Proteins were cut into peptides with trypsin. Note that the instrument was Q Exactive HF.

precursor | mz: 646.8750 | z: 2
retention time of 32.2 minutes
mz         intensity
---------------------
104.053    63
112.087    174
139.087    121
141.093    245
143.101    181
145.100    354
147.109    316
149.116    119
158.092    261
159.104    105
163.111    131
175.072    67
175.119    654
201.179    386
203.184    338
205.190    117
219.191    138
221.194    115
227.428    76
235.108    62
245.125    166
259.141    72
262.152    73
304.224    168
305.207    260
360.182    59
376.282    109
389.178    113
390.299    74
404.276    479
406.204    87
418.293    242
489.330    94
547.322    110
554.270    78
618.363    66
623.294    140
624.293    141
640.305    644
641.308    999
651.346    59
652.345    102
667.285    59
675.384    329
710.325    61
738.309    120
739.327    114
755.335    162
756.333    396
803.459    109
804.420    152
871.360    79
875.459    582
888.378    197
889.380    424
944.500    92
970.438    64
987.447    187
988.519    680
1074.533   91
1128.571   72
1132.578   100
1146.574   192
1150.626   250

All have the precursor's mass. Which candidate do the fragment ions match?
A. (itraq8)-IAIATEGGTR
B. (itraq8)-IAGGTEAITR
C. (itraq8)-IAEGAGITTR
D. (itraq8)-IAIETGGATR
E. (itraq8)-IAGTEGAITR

C, namely (itraq8)-IAEGAGITTR. Series b and y, matched ions: 5 for A, 5 for B, 9 for C, 5 for D and 5 for E.

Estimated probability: 0.99
Fragment assignments: immonium R-NH3 at 112.087; y1-NH3 at 158.092; y1 at 175.119; y2-NH3 at 259.141; y3-NH3 at 360.182; a1 at 390.299; b1 at 418.293; b2 at 489.330; y5 at 547.322; y6 at 618.363; y7 at 675.384; b6 at 803.459; y8 at 804.420; y9 at 875.459